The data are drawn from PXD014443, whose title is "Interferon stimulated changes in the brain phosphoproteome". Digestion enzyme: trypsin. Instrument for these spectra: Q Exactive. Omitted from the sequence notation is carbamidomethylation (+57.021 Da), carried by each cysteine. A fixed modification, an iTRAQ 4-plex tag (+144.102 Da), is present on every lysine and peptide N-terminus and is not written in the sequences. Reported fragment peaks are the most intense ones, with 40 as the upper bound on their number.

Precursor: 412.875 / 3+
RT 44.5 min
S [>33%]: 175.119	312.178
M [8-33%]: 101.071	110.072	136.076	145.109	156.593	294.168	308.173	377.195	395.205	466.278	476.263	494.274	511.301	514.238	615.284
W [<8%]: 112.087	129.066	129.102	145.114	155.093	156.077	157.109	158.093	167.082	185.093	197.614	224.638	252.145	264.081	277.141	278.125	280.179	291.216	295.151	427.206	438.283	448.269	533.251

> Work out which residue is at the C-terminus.
The residue is arginine (R).

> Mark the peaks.
175.119 [y1] | 312.178 [y2] | 156.593 [y2(2+)] | 427.206 [y3] | 514.238 [y4] | 615.284 [y5] | 308.173 [b1] | 395.205 [b2] | 494.274 [b3] | 157.109 [y1-H2O] | 158.093 [y1-NH3] | 294.168 [y2-H2O] | 295.151 [y2-NH3] | 377.195 [b2-H2O] | 476.263 [b3-H2O] | 280.179 [a1] | 466.278 [a3] | 101.071 [Imm-Q] | 110.072 [Imm-H] | 112.087 [Imm-R-NH3] | 136.076 [Imm-Y] | 145.109 [intact tag]

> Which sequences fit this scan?
YSVQTSDHR (0.99)

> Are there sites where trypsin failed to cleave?
Zero.

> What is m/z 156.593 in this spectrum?
m/z 156.593, ion y2(2+), the last 2 residues (HR), charge 2+.

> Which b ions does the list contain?
b1, b2 and b3.

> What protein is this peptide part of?
Fascin (Fscn1, Q61553), residues 186 to 194.